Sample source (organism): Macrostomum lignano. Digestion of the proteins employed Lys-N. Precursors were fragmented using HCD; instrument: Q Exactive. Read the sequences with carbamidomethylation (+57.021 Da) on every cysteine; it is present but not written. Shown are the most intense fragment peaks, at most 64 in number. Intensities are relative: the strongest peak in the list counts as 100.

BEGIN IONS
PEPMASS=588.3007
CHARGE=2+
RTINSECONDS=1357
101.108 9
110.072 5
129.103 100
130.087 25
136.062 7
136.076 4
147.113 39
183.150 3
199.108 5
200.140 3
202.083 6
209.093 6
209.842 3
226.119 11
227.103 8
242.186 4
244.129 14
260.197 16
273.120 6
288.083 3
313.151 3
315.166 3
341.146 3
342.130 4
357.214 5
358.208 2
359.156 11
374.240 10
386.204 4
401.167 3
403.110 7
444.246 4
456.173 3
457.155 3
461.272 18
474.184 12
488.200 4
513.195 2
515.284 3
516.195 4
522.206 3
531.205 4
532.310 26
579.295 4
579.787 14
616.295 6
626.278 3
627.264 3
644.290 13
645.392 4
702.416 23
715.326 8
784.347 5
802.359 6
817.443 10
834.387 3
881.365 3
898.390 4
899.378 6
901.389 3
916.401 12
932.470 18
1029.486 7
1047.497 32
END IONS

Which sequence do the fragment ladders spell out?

Precursor m/z = 588.3007, charge = 2+, neutral mass = 1174.587 Da.

y ions, from the C-terminus, starting at water plus a proton (19.018):
y1 147.113: +128.095 = K
y2 260.197: +113.084 = L/I
y3 374.240: +114.043 = N
y4 461.272: +87.032 = S
y5 532.310: +71.038 = A
y6 645.392: +113.082 = L/I
y7 702.416: +57.024 = G
y8 817.443: +115.027 = D
y9 932.470: +115.027 = D
y10 1047.497: +115.027 = D
Last y -> MH+ (whole peptide): 128.10 = K

b ladder (N-terminus first), start = proton (1.007):
b2 244.129: +243.122 = a gap that may be D + K, or R + S (this step gives no order)
b3 359.156: +115.027 = D
b4 474.184: +115.028 = D
b5 531.205: +57.021 = G
b6 644.290: +113.085 = L/I
b7 715.326: +71.036 = A
b8 802.359: +87.033 = S
b9 916.401: +114.042 = N
b10 1029.486: +113.085 = L/I
From: last b ion; to: whole peptide (MH+ - H2O); difference: 128.10 = K

The peptide KDDDGIASNLK is the match, with a theoretical mass of 1174.583 Da. Note that the steps do not separate L from I.

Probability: 0.99
Matched peaks:
mz,ion
147.113,y1
260.197,y2
374.240,y3
461.272,y4
532.310,y5
645.392,y6
702.416,y7
817.443,y8
932.470,y9
1047.497,y10
244.129,b2
359.156,b3
474.184,b4
531.205,b5
644.290,b6
715.326,b7
802.359,b8
916.401,b9
1029.486,b10
129.103,y1-H2O
130.087,y1-NH3
242.186,y2-H2O
357.214,y3-NH3
444.246,y4-NH3
515.284,y5-NH3
226.119,b2-H2O
227.103,b2-NH3
341.146,b3-H2O
342.130,b3-NH3
456.173,b4-H2O
457.155,b4-NH3
513.195,b5-H2O
626.278,b6-H2O
627.264,b6-NH3
784.347,b8-H2O
898.390,b9-H2O
899.378,b9-NH3
101.108,a1
616.295,a6
579.295,parent-H2O++
579.787,parent-NH3++
202.083,int(SN)
273.120,int(ASN)
288.083,int(DDG)
315.166,int(SNL)
386.204,int(IASN)
401.167,int(DDGI)
403.110,int(DDDG)